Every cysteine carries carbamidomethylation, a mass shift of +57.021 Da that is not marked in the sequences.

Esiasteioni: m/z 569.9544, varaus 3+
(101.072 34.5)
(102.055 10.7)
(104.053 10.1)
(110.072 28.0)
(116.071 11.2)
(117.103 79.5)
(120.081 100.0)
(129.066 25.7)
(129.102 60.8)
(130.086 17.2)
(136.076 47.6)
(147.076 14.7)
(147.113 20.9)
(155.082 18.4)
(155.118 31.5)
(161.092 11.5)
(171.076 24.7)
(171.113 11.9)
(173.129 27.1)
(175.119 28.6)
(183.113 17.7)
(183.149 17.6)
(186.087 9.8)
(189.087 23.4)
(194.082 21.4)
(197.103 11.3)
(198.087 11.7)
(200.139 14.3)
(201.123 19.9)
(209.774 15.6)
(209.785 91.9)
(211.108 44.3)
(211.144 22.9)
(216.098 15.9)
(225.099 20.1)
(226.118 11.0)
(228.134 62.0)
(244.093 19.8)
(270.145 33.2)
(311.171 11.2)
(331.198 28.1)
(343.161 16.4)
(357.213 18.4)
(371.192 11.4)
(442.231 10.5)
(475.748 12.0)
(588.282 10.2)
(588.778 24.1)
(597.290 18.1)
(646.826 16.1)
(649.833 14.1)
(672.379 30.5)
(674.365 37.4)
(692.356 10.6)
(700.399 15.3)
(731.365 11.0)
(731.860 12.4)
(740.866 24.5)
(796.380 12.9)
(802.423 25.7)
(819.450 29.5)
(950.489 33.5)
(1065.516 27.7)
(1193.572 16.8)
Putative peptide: VQSTVQDMFGRQPSK
Match confidence: 99%
Lower-ranked matches: none close
Mods: none; Formula: C72H118N22O24S; Calculated monoisotopic mass: 1706.8410 Da; Mass error: +0.2 ppm; Matched intensity: 45%; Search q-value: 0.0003; Precursor neutral mass: 1706.841 Da
Peak identities:
immonium Q 101.072
immonium M 104.053
immonium F 120.081
y1-H2O 129.102
y1-NH3 130.086
y1 147.113
a2 200.139
b2-NH3 211.108
b2 228.134
y3 331.198
int. VQD 343.161
y4-NH3 442.231
y8++ 475.748
y10-H2O++ 588.282
y10-NH3++ 588.778
y10++ 597.290
y11++ 646.826
y6 672.379
y13-H2O++ 731.860
y13++ 740.866
y14-NH3++ 796.380
y7-NH3 802.423
y7 819.450
y8 950.489
y9 1065.516
y10 1193.572

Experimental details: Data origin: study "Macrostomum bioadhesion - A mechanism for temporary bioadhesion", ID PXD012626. The sample was obtained from Macrostomum lignano. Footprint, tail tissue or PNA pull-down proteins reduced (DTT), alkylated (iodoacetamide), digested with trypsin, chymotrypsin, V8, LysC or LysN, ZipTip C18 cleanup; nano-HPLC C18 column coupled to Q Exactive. The sample: strain: DV1. Peptides were generated by digestion with trypsin. Note that the data were acquired on Q Exactive with HCD fragmentation.